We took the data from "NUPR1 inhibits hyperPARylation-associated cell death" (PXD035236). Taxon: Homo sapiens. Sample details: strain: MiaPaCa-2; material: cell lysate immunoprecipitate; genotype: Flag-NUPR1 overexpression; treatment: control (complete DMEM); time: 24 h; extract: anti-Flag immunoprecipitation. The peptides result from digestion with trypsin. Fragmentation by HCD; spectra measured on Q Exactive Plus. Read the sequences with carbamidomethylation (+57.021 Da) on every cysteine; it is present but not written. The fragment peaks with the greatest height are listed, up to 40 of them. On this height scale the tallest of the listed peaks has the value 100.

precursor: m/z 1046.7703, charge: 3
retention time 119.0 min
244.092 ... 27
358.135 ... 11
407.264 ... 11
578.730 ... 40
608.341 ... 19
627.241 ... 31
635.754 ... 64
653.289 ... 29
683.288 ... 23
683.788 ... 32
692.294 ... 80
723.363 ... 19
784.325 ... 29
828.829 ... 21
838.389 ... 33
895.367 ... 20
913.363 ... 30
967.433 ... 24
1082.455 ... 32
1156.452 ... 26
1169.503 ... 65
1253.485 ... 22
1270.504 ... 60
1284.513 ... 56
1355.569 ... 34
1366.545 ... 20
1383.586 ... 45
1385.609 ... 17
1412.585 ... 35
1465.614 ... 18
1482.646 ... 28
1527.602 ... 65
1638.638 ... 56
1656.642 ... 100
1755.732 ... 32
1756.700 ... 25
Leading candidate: EGHSLEMENENLVEN(deam)GADSDEDDNSFLK
Confidence in the match: very high, 98%
Formula: C127H192N34O57S; Error: -0.0 ppm; Bonds covered: 18 of 27; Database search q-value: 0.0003; From protein: LIM domain and actin-binding protein 1 (LIMA1, Q9UHB6); Position in protein: 668-695; Organism: Homo sapiens; Observed mass: 3137.289 Da; Stretches of unproven order: E1-E6, N9-E10, N24-S25, F26-K28
Peak labels: y3+ +FLK 407.264, y5+ +NS 608.341, y6+ +D 723.363, y7+ +D 838.389, y8+ +E 967.433, y9+ +D 1082.455, y10+ +S 1169.503, y11+ +D 1284.513, y12+ +A 1355.569, y13+ +G 1412.585, y14+ +N(deam) 1527.602, y15+ +E 1656.642, y15++ 828.829, y16+ +V 1755.732, b6+ 653.289, b7+ +M 784.325, b8+ +E 913.363, b10+ +NE 1156.452, b10++ 578.730, b11+ +N 1270.504, b11++ 635.754, b12+ +L 1383.586, b12++ 692.294, b13+ +V 1482.646, y15-H2O+ 1638.638, b8-H2O+ 895.367, b11-NH3+ 1253.485, b11-NH3++ 627.241, b12-H2O++ 683.288, b12-NH3++ 683.788, b13-NH3+ 1465.614, internal EN 244.092, internal NEN 358.135